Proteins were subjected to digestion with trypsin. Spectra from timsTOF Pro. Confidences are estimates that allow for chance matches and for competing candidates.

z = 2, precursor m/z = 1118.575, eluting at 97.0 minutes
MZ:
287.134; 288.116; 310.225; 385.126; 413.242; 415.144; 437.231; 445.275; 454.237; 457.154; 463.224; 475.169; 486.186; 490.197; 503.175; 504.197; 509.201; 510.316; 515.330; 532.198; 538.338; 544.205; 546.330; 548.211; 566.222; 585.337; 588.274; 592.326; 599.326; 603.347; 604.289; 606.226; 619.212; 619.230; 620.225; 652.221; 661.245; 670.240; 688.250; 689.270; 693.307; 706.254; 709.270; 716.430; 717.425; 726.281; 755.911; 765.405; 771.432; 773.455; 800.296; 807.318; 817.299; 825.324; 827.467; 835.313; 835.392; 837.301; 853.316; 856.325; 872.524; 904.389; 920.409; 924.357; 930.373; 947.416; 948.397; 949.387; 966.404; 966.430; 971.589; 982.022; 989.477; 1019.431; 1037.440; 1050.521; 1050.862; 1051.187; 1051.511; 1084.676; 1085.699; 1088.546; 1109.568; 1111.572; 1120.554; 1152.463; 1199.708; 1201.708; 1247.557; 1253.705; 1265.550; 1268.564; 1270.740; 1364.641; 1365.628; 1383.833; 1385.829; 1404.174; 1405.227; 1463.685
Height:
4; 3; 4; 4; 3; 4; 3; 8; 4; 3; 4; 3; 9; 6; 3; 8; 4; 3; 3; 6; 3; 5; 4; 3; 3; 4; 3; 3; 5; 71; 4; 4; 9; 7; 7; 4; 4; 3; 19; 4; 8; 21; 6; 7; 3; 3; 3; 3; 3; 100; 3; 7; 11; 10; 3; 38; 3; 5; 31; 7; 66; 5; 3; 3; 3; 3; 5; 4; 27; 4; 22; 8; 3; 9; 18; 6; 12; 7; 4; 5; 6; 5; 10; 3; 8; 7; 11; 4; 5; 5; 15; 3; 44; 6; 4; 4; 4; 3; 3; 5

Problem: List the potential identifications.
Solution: {"SGETEDSFIADLVVGLGTGQIK": 0.99}

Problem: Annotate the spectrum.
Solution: 445.275 (y4), 546.330 (y5 +T), 603.347 (y6 +G), 716.430 (y7 +L), 773.455 (y8 +G), 872.524 (y9 +V), 971.589 (y10 +V), 1084.676 (y11 +L), 1199.708 (y12 +D), 1270.740 (y13 +A), 1383.833 (y14 +I), 982.022 (y19(2+)), 504.197 (b5), 619.212 (b6 +D), 706.254 (b7 +S), 853.316 (b8 +F), 966.404 (b9 +I), 1037.440 (b10 +A), 1152.463 (b11 +D), 1265.550 (b12 +L), 1364.641 (b13 +V), 1463.685 (b14 +V), 585.337 (y6-18), 1253.705 (y13-17), 486.186 (b5-18), 688.250 (b7-18), 835.313 (b8-18), 948.397 (b9-18), 1019.431 (b10-18), 1247.557 (b12-18), 825.324 (a8), 1109.568 (precursor-18(2+)), 287.134 (internal TGQ), 413.242 (internal IADL), 475.169 (internal ETED)

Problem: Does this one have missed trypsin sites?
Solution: None.

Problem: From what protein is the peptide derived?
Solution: Enolase (EDS130_LOCUS12950, A0A814E0L5, Adineta ricciae), residues 298 to 319 (other genes whose proteins hold it: 2).

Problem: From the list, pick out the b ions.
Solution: b5, b6, b7, b8, b9, b10, b11, b12, b13 and b14.

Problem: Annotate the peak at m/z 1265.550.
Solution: m/z: 1265.550 | Ion: b12 | Description: the first 12 residues (SGETEDSFIADL), charge 1+